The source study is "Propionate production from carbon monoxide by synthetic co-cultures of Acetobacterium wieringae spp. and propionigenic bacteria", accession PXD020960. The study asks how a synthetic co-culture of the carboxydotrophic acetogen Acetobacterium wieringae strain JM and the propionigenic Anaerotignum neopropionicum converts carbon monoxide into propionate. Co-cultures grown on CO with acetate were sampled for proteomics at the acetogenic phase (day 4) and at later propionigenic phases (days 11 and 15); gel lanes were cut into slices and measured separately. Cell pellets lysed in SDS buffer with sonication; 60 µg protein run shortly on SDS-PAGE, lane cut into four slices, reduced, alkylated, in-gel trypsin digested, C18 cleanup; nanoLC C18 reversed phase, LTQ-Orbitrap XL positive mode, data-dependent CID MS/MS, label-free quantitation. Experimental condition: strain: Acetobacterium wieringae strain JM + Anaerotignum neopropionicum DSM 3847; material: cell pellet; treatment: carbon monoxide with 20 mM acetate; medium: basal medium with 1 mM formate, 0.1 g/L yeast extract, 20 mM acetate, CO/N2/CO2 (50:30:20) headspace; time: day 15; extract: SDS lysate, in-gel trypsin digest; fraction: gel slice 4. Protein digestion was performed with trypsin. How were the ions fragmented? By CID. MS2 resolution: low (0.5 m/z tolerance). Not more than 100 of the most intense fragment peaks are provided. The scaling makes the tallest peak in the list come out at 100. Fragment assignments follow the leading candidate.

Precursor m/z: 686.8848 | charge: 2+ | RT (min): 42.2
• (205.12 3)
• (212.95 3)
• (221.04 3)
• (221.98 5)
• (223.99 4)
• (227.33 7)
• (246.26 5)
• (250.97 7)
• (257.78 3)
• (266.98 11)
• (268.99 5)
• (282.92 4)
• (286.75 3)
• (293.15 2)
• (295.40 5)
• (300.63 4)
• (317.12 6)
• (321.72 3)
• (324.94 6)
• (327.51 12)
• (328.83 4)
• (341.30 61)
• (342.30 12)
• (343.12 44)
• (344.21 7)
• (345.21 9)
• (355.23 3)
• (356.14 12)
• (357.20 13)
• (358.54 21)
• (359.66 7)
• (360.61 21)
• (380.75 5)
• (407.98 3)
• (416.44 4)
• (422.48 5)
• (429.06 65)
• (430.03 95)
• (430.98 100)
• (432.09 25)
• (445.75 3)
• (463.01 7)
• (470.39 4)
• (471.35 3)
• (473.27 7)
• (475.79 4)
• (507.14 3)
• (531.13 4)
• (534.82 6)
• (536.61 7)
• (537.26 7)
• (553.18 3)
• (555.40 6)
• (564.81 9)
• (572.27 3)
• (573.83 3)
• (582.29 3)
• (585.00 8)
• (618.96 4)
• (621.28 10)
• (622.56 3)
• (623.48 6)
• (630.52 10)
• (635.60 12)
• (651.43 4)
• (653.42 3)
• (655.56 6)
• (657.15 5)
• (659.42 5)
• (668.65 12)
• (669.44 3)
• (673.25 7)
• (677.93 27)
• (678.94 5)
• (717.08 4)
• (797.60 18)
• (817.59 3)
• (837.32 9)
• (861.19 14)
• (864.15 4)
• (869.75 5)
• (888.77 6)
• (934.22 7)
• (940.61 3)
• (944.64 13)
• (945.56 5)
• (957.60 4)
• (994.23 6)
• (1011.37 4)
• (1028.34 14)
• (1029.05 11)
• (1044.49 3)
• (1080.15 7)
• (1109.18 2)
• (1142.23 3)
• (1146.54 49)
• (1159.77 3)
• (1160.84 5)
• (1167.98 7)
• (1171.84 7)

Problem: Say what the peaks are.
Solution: 246.26 -> y2+, 345.21 -> y3+, 429.06 -> b4+, 473.27 -> y5+, 564.81 -> y11-H2O++, 621.28 -> y12-H2O++, 630.52 -> y12++, 673.25 -> b6-NH3+, 677.93 -> precursor-H2O++, 797.60 -> y8+, 944.64 -> y9+, 945.56 -> y9+ iso1, 957.60 -> b9+, 1028.34 -> b10+, 1146.54 -> y11+

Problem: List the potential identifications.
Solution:
- ILSDFNPLGAVAR (99%)

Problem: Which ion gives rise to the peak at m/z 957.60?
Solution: The peak at m/z 957.60 is assigned to b9+, which represents the first 9 residues (ILSDFNPLG), charge 1+.

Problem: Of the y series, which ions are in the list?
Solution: y2, y3, y5, y8, y9, y11 and y12.

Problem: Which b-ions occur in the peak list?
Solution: b4, b9 and b10.

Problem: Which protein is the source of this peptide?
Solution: Redoxin domain-containing protein (FXB42_03920, A0A5D0WUD4, Acetobacterium wieringae), residues 93 to 105 (not unique: other genes encoding it, 2).